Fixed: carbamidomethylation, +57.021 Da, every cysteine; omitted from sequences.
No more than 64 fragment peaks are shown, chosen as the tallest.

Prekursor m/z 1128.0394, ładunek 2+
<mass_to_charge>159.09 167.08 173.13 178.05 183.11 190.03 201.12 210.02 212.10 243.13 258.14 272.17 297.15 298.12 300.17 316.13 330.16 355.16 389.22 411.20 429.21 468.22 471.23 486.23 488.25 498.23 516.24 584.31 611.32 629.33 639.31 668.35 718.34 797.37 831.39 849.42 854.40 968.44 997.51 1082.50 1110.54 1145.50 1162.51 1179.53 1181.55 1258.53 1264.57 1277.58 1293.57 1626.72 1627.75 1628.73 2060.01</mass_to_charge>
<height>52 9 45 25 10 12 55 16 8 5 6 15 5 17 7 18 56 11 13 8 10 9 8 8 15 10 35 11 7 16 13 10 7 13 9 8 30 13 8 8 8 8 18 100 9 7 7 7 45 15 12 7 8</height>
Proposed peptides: {"SLEWIGYINPNNGGTSYNQK": 0.99}
Elemental formula: C100H147N27O33
Theoretical neutral mass: 2254.0655 Da
Mass error: -0.5 ppm
Share of listed intensity explained: 78%
Fragment assignments: 389.22 = y3; 639.31 = y5; 797.37 = y7; 854.40 = y8; 968.44 = y9; 1082.50 = y10; 1179.53 = y11; 1293.57 = y12; 1626.72 = y15; 201.12 = b2; 330.16 = b3; 516.24 = b4; 629.33 = b5; 849.42 = b7; 258.14 = y2-17; 1162.51 = y11-17; 183.11 = b2-18; 498.23 = b4-18; 611.32 = b5-18; 668.35 = b6-18; 831.39 = b7-18; 173.13 = a2; 488.25 = a4; 212.10 = int(NP); 243.13 = int(LE); 272.17 = int(WI-28); 298.12 = int(EW-18); 300.17 = int(WI); 316.13 = int(EW); 411.20 = int(LEW-18); 429.21 = int(LEW); 486.23 = int(EWIG); 159.09 = immonium W

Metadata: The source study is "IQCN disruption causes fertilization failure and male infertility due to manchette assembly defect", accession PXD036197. This one is from Mus musculus. The sample: strain: C57BL/6J; material: testis; time: 8 weeks of age; extract: calmodulin immunoprecipitation eluate. Digest: trypsin. Run on Q Exactive HF. Where isotope peaks gave a fragment's charge, it was converted to its singly charged m/z.